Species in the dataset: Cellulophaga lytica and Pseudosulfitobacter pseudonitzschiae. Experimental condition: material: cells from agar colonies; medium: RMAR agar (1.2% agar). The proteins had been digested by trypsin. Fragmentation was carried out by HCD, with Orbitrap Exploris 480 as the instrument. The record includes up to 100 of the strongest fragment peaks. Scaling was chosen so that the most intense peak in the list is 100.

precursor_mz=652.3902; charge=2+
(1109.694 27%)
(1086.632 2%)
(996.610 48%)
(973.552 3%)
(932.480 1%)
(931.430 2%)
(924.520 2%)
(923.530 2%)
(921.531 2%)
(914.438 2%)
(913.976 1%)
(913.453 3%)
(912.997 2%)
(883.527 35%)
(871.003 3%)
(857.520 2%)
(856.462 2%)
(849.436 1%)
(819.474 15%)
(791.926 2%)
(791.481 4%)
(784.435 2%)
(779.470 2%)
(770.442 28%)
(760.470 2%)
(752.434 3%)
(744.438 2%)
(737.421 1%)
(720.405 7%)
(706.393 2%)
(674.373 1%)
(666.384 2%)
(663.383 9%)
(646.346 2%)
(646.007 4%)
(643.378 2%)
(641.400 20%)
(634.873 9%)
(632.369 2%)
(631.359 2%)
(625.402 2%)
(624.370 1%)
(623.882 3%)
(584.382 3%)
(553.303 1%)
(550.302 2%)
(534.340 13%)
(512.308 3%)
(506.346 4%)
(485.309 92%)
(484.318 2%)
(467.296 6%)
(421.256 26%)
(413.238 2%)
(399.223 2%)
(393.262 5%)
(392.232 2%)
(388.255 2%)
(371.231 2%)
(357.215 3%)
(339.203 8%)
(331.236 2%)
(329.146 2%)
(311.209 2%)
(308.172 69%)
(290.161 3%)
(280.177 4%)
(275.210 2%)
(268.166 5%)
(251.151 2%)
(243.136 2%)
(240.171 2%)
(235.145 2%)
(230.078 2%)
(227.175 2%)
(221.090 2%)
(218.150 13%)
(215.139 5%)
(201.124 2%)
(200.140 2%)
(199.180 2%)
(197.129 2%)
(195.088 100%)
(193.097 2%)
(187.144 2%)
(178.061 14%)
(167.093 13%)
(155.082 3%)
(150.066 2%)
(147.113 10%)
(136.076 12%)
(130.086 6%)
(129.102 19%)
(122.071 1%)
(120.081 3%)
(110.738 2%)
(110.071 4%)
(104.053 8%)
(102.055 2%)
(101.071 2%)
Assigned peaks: 147.113: y(1) +K, 218.150: y(2) +A, 331.236: y(3) +L, 388.255: y(4) +G, 485.309: y(5) +P, 584.382: y(6) +V, 641.400: y(7) +G, 770.442: y(8) +E, 883.527: y(9) +L, 996.610: y(10) +L, 1109.694: y(11) +I, 623.882: y(12)++ +H, 195.088: b(2) +GH, 308.172: b(3) +I, 421.256: b(4) +L, 534.340: b(5) +L, 663.383: b(6) +E, 720.405: b(7) +G, 819.474: b(8) +V, 973.552: b(10) +PG, 1086.632: b(11) +L, 129.102: y(1)-H2O, 130.086: y(1)-NH3, 200.140: y(2)-H2O, 201.124: y(2)-NH3, 371.231: y(4)-NH3, 624.370: y(7)-NH3, 752.434: y(8)-H2O, 290.161: b(3)-H2O, 167.093: a(2), 280.177: a(3), 393.262: a(4), 506.346: a(5), 791.481: a(8), 155.082: int. PG, 197.129: int. VP, 199.180: int. IL-CO, 215.139: int. LE-CO, 227.175: int. IL, 243.136: int. LE, 251.151: int. HI, 268.166: int. PGL, 339.203: int. PGLA, 399.223: int. LEGV, 413.238: int. LLEG, 102.055: imm E, 110.071: imm H
Top candidate: GHILLEGVPGLAK
P(correct): 99%
Modifications: none
Elemental formula: C60H102N16O16
Calculated monoisotopic mass: 1302.7660 Da
Error: -0.1 ppm
Share of listed intensity explained: 82%
Bond coverage: 12 of 12
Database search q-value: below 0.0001
Stretches of unproven order: none